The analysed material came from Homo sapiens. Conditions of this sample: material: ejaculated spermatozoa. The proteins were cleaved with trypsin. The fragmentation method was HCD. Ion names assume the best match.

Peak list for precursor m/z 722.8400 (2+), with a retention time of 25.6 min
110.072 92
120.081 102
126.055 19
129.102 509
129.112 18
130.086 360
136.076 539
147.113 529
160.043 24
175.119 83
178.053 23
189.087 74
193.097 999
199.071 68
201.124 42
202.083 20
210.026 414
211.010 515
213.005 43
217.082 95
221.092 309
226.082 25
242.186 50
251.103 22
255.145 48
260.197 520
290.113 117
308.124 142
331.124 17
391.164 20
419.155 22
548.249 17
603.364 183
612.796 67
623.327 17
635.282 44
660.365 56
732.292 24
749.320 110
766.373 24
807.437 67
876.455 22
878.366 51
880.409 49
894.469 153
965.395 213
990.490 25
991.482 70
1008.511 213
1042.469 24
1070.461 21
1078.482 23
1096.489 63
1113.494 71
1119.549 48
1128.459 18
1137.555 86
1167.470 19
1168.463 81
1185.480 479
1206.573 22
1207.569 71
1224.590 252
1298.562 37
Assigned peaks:
120.081  imm. F
129.102  y1-18
129.112  imm. R
130.086  y1-17
136.076  imm. Y
147.113  y1
189.087  internal-SE-28
193.097  a2
199.071  internal-SE-18
202.083  internal-NS
217.082  internal-SE
221.092  b2
242.186  y2-18
251.103  internal-YS
260.197  y2
290.113  b3-18
308.124  b3
331.124  internal-SEN
419.155  b4-18
548.249  internal-FRED
612.796  y10^2
660.365  y5
807.437  y6
876.455  y7-18
894.469  y7
991.482  y8-17
1008.511  y8
1070.461  b9
1119.549  y9-18
1137.555  y9
1167.470  b10-18
1168.463  b10-17
1185.480  b10
1206.573  y10-18
1207.569  y10-17
1224.590  y10
1298.562  b11
Top hit: GYSENSFREDLK
Estimated confidence: 99%
Mods: none
Elemental formula: C62H93N17O23
Mass error: +1.7 ppm
Matched intensity: 73%
From protein: Dynein axonemal heavy chain 10 (DNAH10, Q8IVF4)
Taxon: Homo sapiens
Precursor neutral mass: 1443.665 Da
Order taken from the database: G1-Y2, R8-E9